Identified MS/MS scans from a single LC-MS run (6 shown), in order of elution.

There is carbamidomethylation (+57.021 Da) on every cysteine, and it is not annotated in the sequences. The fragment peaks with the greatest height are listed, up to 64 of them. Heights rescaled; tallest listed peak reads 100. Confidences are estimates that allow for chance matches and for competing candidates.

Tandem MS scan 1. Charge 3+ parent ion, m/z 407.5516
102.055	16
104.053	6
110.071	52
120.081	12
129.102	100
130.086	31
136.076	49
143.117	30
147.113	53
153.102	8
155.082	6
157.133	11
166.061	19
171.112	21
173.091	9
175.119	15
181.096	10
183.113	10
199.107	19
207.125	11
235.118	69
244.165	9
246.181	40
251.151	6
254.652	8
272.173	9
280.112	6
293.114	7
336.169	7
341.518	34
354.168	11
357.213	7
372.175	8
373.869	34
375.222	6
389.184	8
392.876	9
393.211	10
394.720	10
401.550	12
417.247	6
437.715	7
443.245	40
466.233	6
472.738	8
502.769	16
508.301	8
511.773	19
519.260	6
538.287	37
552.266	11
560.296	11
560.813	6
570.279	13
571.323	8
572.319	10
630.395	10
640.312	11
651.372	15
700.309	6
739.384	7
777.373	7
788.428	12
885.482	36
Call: TPHPHIYEVK (confidence 0.99)
Modifications: none
Mass error: -1.6 ppm
Assigned peaks: 147.113 = y1, 246.181 = y2, 375.222 = y3, 538.287 = y4, 651.372 = y5, 788.428 = y6, 394.720 = y6^2+, 885.482 = y7, 443.245 = y7^2+, 511.773 = y8^2+, 341.518 = y8^3+, 560.296 = y9^2+, 373.869 = y9^3+, 199.107 = b2, 336.169 = b3, 570.279 = b5, 129.102 = y1-18, 130.086 = y1-17, 357.213 = y3-18, 502.769 = y8-18^2+, 181.096 = b2-18, 552.266 = b5-18, 171.112 = a2, 401.550 = precursor-18^3+, 207.125 = internal PH-28, 235.118 = internal PH, 251.151 = internal HI, 293.114 = internal YE, 372.175 = internal HPH, 640.312 = internal PHIYE, 102.055 = E immonium, 110.071 = H immonium, 136.076 = Y immonium

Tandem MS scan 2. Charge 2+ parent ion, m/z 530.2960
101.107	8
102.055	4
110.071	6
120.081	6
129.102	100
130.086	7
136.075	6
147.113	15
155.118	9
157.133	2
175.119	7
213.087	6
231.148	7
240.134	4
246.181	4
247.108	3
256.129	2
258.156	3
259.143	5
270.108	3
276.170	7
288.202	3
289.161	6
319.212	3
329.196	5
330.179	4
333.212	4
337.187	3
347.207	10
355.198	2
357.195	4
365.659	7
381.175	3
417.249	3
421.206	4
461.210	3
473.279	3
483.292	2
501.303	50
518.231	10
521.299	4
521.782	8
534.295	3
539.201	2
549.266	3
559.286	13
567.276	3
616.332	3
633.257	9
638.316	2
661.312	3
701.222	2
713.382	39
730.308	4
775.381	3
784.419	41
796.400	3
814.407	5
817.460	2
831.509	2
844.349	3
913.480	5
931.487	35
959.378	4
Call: KFAPDPASVK (confidence 0.99)
Modifications: none
Mass error: +1.3 ppm
Assigned peaks: 147.113 = y1, 246.181 = y2, 333.212 = y3, 501.303 = y5, 616.332 = y6, 713.382 = y7, 357.195 = y7^2+, 784.419 = y8, 931.487 = y9, 276.170 = b2, 347.207 = b3, 559.286 = b5, 814.407 = b8, 913.480 = b9, 129.102 = y1-18, 130.086 = y1-17, 483.292 = y5-18, 258.156 = b2-18, 259.143 = b2-17, 329.196 = b3-18, 330.179 = b3-17, 796.400 = b8-18, 101.107 = a1, 319.212 = a3, 521.782 = precursor-17^2+, 213.087 = internal PD, 256.129 = internal PAS, 355.198 = internal PASV, 381.175 = internal APDP, 567.276 = internal PDPASV, 120.081 = F immonium

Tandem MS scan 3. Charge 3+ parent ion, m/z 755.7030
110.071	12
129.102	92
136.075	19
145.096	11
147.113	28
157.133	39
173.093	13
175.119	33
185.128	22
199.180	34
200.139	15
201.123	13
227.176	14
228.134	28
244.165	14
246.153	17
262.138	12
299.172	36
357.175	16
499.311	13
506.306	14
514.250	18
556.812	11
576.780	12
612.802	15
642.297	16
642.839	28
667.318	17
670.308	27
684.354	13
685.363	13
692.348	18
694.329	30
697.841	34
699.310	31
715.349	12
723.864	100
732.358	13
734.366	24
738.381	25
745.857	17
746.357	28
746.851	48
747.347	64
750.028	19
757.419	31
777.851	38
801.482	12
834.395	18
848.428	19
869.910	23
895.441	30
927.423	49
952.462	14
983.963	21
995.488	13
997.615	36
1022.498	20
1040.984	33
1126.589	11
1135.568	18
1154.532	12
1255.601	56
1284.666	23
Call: ALNLDAIHDTVHEM[Oxidation]AKDEAR (confidence 0.90)
Modifications: oxidation on M14
Mass error: +0.7 ppm
From protein: NADH peroxidase (DW712_01635, A0A139LS77)
Assigned peaks: 175.119 = y1, 246.153 = y2, 777.851 = y13^2+, 834.395 = y14^2+, 869.910 = y15^2+, 927.423 = y16^2+, 983.963 = y17^2+, 1040.984 = y18^2+, 694.329 = y18^3+, 185.128 = b2, 299.172 = b3, 715.349 = b13^2+, 157.133 = a2, 734.366 = precursor-64^3+, 750.028 = precursor-17^3+, 110.071 = H immonium

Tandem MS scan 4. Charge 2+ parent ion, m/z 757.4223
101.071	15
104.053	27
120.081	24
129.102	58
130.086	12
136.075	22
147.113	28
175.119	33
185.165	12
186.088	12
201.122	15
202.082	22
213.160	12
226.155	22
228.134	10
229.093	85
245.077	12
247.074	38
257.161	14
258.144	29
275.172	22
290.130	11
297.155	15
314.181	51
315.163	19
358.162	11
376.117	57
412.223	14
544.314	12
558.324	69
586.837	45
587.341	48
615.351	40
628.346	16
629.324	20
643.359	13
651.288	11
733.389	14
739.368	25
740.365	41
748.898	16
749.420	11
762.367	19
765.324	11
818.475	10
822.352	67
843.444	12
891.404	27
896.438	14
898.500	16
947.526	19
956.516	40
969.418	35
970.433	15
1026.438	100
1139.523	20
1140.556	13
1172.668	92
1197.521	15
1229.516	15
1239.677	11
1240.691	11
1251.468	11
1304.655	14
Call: GGNIPKEFIPSVQK (confidence 0.99)
Modifications: none
Mass error: +0.0 ppm
Assigned peaks: 147.113 = y1, 275.172 = y2, 558.324 = y5, 818.475 = y7, 947.526 = y8, 1172.668 = y10, 586.837 = y10^2+, 229.093 = b3, 843.444 = b8, 956.516 = b9, 1239.677 = b12, 129.102 = y1-18, 130.086 = y1-17, 257.161 = y2-18, 258.144 = y2-17, 615.351 = internal PKEFI, 101.071 = Q immonium, 120.081 = F immonium, 587.341 = y10^2+ 13C, 1240.691 = b12 13C
Probably co-isolated: MDELGFGNCTNTR, charge 2, m/z 757.82; its peaks: 175.119 = y1, 247.074 = b2, 376.117 = b3, 651.288 = y5, 822.352 = y7, 969.418 = y8, 1026.438 = y9, 1139.523 = y10

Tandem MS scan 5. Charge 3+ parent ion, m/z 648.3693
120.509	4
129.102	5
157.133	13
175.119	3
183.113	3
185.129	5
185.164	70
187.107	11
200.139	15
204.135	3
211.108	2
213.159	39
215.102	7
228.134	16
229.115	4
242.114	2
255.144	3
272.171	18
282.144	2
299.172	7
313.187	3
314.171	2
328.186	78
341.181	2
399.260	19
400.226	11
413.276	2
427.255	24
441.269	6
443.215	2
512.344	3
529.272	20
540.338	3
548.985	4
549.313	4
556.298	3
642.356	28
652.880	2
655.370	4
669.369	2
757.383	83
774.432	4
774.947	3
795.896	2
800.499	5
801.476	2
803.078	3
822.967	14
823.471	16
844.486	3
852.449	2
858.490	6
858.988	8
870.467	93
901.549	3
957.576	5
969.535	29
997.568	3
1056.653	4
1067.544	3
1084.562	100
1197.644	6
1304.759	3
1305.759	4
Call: NLAPSGVTFVIVKNDALGK (confidence 0.90)
Modifications: none
Mass error: -1.4 ppm
From protein: Phosphoserine aminotransferase (serC, A0A412Y0Q8)
Assigned peaks: 204.135 = y2, 844.486 = y8, 957.576 = y9, 1056.653 = y10, 1304.759 = y12, 652.880 = y12^2+, 774.432 = y15^2+, 822.967 = y16^2+, 548.985 = y16^3+, 858.490 = y17^2+, 228.134 = b2, 299.172 = b3, 129.102 = y1-18, 187.107 = y2-17, 211.108 = b2-17, 282.144 = b3-17, 655.370 = b13-17^2+, 200.139 = a2, 642.356 = precursor-18^3+, 823.471 = y16^2+ 13C, 858.988 = y17^2+ 13C, 1305.759 = y12 13C
Probably co-isolated: VLDVIDLEQPR, charge 2, m/z 648.86; its peaks: 175.119 = y1, 213.159 = b2, 272.171 = y2, 328.186 = b3, 427.255 = b4, 529.272 = y4, 540.338 = b5, 757.383 = y6, 870.467 = y7, 969.535 = y8, 1084.562 = y9, 1197.644 = y10

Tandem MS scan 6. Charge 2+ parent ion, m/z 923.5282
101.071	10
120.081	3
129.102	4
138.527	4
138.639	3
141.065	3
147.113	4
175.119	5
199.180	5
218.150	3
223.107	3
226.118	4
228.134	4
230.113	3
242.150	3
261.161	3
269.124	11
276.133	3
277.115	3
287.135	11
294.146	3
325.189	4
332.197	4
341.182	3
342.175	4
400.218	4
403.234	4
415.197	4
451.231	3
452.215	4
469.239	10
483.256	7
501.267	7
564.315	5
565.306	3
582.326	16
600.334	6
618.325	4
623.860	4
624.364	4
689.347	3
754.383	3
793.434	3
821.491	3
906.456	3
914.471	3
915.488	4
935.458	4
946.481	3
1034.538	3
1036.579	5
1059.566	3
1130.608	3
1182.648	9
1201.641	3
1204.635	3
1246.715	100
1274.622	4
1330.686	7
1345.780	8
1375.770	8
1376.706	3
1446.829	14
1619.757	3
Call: GTQITVPLSQSGLYIIR (confidence 0.90)
Modifications: none
Mass error: +3.2 ppm
Assigned peaks: 175.119 = y1, 821.491 = y7, 1036.579 = y9, 1246.715 = y11, 623.860 = y11^2+, 1345.780 = y12, 1446.829 = y13, 287.135 = b3, 400.218 = b4, 501.267 = b5, 600.334 = b6, 141.065 = b2-18, 269.124 = b3-18, 483.256 = b5-18, 582.326 = b6-18, 230.113 = internal TQ, 242.150 = internal QI, 101.071 = Q immonium, 624.364 = y11^2+ 13C

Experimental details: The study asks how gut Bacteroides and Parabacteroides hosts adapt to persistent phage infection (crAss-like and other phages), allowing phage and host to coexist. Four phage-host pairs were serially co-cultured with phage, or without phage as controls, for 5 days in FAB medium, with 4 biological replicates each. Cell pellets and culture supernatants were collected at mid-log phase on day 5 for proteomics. Cleavage enzyme: trypsin. The mass spectrometer used was Orbitrap Exploris 480, with HCD as the fragmentation method.